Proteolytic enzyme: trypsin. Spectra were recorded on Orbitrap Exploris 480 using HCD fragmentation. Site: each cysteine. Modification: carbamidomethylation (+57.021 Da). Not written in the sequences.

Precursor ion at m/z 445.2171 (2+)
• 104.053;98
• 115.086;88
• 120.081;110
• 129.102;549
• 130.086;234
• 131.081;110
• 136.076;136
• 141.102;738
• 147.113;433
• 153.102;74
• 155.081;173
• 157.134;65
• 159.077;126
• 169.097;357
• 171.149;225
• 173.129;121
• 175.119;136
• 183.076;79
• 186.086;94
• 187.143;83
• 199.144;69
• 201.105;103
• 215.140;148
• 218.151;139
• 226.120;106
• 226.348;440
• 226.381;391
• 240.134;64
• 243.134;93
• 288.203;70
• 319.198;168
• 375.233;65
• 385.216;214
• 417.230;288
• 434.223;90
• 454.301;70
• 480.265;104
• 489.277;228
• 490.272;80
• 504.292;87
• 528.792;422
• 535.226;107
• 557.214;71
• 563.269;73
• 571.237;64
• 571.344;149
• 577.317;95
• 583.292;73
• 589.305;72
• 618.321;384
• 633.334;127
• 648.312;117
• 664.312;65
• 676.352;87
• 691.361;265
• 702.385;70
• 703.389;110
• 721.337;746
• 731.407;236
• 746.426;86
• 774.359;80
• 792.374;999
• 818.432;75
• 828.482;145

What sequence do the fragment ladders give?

Since the precursor at m/z 445.2171 has charge 2+, its neutral mass is 888.420 Da.

y series, C-terminal end first, starting from the mass of water plus a proton (19.018):
y1 147.113: +128.095 = K
y2 218.151: +71.038 = A
y3 319.198: +101.047 = T
y4 434.223: +115.025 = D
y5 563.269: +129.046 = E
y6 664.312: +101.043 = T
y7 721.337: +57.025 = G
y8 792.374: +71.037 = A
The last y ion falls 97.05 short of MH+, which corresponds to P

b series, N-terminal end first, starting from the mass of a proton (1.007):
b2 169.097: +168.090 = a gap that fits A + P (order open)
b3 226.120: +57.023 = G
b ion 571.237: +345.117 = an open gap
Last b ion to MH+ minus water: 300.18 = an open gap

For the matched peptide, PAGTEDTAK, the calculated mass is 888.419 Da.

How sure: almost certain, 99%
Annotated peaks: 129.10 [y1-H2O], 130.09 [y1-NH3], 141.10 [a2], 147.11 [y1], 169.10 [b2], 218.15 [y2], 226.12 [b3], 319.20 [y3], 434.22 [y4], 563.27 [y5], 571.24 [b6], 664.31 [y6], 721.34 [y7], 774.36 [y8-H2O], 792.37 [y8]